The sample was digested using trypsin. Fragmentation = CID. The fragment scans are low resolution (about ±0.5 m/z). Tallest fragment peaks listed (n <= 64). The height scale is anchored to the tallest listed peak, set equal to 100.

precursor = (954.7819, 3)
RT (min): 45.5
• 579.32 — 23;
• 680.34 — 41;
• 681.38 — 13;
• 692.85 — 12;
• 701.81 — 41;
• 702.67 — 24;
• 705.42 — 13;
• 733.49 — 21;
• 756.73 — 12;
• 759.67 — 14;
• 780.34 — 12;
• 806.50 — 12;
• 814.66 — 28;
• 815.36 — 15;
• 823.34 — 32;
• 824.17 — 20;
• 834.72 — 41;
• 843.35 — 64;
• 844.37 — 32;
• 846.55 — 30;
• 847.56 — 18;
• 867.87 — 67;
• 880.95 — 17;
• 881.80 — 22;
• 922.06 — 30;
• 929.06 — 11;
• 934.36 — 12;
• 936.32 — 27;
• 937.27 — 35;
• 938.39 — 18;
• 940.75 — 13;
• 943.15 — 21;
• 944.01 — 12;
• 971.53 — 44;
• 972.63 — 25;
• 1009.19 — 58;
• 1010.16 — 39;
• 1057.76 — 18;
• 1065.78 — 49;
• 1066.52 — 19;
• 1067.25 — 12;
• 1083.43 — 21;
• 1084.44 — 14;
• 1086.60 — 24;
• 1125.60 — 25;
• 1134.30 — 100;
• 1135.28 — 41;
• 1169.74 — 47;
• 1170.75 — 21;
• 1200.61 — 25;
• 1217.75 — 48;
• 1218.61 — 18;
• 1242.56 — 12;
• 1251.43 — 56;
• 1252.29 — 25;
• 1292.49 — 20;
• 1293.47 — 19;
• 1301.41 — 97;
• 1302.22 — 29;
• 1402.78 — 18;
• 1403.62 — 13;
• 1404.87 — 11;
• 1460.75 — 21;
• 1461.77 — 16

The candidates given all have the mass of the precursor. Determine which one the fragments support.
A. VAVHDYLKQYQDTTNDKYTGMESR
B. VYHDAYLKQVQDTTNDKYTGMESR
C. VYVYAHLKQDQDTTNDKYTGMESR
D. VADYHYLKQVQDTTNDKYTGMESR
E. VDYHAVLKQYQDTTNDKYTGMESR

The answer is C, VYVYAHLKQDQDTTNDKYTGMESR. Matched fragment ions of the b and y series: 15 for A, 17 for B, 23 for C, 17 for D and 15 for E.

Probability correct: 0.99
Matched peaks: 579.32 is y5; 680.34 is y6; 681.38 is y6 13C; 701.81 is y12^2; 733.49 is b6; 759.67 is y13^2; 780.34 is y20^3; 823.34 is y14^2; 834.72 is y21^3; 843.35 is y7; 844.37 is y7 13C; 846.55 is b7; 847.56 is b7 13C; 867.87 is b22^3 or y22^3; 880.95 is y15^2; 971.53 is y8; 972.63 is y8 13C; 1009.19 is y17^2; 1065.78 is y18^2; 1086.60 is y9; 1134.30 is y19^2; 1169.74 is y20^2; 1200.61 is y10; 1217.75 is b10; 1218.61 is b10 13C; 1251.43 is y21^2; 1301.41 is b22^2; 1402.78 is y12; 1403.62 is y12 13C; 1460.75 is b12; 1461.77 is b12 13C